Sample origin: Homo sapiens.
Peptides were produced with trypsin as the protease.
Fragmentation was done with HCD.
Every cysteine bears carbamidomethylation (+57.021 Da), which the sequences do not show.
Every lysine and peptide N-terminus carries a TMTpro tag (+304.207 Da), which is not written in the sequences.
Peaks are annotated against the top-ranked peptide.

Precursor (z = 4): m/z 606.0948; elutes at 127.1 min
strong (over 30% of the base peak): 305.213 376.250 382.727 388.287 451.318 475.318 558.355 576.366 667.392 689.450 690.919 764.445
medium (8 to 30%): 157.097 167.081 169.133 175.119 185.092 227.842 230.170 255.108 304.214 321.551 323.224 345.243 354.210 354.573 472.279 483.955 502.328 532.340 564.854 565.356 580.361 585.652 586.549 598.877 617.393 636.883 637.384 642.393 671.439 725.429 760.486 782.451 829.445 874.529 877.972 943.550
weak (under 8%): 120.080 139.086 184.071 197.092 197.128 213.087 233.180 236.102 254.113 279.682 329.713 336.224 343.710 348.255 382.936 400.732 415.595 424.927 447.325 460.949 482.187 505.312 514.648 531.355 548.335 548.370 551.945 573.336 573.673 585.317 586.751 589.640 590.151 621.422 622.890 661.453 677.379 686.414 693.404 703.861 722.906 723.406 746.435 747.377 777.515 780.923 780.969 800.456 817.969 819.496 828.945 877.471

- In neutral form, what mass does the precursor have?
  Taking the proton mass 1.00728 off the m/z and then multiplying by 4 gives 2420.350 Da.

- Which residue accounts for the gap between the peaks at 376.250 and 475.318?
  Between the peaks lies a gap of 99.068, matching valine (V), for which the residue mass is 99.068.

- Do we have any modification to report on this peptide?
  Yes, the peptide bears phosphorylation on S7.

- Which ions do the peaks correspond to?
  - internal-PS-CO, 157.097
- internal-PS-H2O, 167.081
- internal-PS, 185.092
- cleaved tag, 305.213
- a1, 348.255
- b1, 376.250
- y4++, 382.727
- a2, 447.325
- y1, 451.318
- y7+++, 460.949
- b2, 475.318
- a3, 548.370
- b3-H2O, 558.355
- b3, 576.366
- y2, 580.361
- y5++, 598.877
- internal-PSK, 617.393
- y6++, 642.393
- a4, 661.453
- y3, 667.392
- b4-H2O, 671.439
- b4, 689.450
- y7++, 690.919
- y8-H3PO4++, 725.429
- y4-H2O, 746.435
- b5, 760.486
- y4, 764.445
- y9-H3PO4++, 782.451
- y10-H3PO4++, 817.969
- b6, 874.529
- b7-H3PO4, 943.550

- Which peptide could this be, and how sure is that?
  #1 AVTIANS[Phospho]PSKPSEK (0.99)

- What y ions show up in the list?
  y1, y2, y3, y4, y5, y6 and y7.

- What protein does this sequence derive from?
  Serum response factor-binding protein 1 (SRFBP1, Q8NEF9), residues 197 to 210.

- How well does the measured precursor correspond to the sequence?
  m/z calculated: 606.0947. Resulting error: +0.1 ppm.

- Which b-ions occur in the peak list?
  b1, b2, b3, b4, b5 and b6.